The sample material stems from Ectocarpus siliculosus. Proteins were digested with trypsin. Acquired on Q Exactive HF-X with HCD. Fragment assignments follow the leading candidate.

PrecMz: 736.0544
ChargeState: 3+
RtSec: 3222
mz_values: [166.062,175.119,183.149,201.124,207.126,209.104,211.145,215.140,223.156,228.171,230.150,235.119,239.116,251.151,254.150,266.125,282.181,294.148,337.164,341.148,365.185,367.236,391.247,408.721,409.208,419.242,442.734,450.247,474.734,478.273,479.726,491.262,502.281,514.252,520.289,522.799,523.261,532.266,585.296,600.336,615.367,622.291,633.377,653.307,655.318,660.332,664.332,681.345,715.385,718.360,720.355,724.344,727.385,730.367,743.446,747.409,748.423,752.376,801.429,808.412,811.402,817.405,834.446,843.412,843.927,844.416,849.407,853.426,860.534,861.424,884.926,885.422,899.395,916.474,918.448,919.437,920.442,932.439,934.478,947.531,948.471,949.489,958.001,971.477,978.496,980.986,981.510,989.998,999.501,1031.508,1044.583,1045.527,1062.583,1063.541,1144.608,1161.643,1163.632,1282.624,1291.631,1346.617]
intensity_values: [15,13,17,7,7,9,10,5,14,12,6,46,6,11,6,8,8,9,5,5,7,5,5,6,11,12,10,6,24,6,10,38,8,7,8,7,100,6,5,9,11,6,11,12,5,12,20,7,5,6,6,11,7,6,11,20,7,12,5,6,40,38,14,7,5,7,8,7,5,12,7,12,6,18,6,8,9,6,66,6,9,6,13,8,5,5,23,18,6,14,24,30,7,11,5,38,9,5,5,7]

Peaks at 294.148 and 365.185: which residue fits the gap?
The gap is 71.037, which matches alanine (A), residue mass 71.037.

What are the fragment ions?
  294.148 y2 +M[Oxidation]K
  365.185 y3 +A
  478.273 y4 +L
  664.332 y6 +GE
  811.402 y7 +F
  948.471 y8 +H
  474.734 y8²⁺
  1045.527 y9 +P
  523.261 y9²⁺
  1346.617 y11 +WD
  849.407 y14²⁺ +HTI
  884.926 y15²⁺ +A
  989.998 y17²⁺ +PI
  660.332 y17³⁺
  228.171 b2 +VK
  860.534 b8
  1161.643 b10 +WD
  230.150 y2-CH4SO
  600.336 y6-CH4SO
  747.409 y7-CH4SO
  442.734 y8-CH4SO²⁺
  981.510 y9-CH4SO
  491.262 y9-CH4SO²⁺
  514.252 y9-H2O²⁺
  1282.624 y11-CH4SO
  817.405 y14-CH4SO²⁺
  958.001 y17-CH4SO²⁺
  980.986 y17-H2O²⁺
  211.145 b2-NH3
  1144.608 b10-NH3
  282.181 int PIA
  419.242 int PIAH
  520.289 int PIAHT
  885.422 y15²⁺+i

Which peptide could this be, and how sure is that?
VKPIAHTIWDPHFGELAM[Oxidation]K
Reliability: 99%
Other candidates: none